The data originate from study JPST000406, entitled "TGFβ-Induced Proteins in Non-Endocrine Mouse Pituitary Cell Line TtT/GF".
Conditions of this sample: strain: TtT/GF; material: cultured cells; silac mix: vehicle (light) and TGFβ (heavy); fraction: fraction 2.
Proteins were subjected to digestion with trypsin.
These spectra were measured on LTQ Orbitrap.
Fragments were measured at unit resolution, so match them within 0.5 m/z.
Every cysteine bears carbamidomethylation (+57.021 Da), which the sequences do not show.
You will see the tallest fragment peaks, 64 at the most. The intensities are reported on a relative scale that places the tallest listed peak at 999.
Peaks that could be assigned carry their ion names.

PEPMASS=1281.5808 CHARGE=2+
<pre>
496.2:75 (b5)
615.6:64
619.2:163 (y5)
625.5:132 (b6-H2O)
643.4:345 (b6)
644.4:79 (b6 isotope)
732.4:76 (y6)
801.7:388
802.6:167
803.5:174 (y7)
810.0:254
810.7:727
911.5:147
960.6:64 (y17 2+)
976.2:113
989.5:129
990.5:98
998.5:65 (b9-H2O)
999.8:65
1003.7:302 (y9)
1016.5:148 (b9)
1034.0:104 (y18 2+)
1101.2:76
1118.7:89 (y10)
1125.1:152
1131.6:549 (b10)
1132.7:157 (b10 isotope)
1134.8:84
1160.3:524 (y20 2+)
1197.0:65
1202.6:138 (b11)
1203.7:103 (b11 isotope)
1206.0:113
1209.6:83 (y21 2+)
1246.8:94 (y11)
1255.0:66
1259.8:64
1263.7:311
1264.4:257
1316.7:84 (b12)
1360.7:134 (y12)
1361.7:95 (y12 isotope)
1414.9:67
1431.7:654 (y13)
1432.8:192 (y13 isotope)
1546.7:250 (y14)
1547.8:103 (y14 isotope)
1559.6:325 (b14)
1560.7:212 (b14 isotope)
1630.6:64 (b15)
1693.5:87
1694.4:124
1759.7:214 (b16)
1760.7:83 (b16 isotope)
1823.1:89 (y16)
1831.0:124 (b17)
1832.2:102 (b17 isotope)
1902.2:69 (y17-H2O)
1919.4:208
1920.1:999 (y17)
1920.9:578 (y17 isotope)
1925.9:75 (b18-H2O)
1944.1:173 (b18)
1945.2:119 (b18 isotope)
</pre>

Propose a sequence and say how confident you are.
1) GSVHDFPEFDANQDAEALYTAMK[Label:13C(6)] | very high, 99%

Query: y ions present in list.
y5, y6, y7, y9, y10, y11, y12, y13, y14, y16, y17, y18, y20 and y21.

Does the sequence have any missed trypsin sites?
Missed cleavages: none.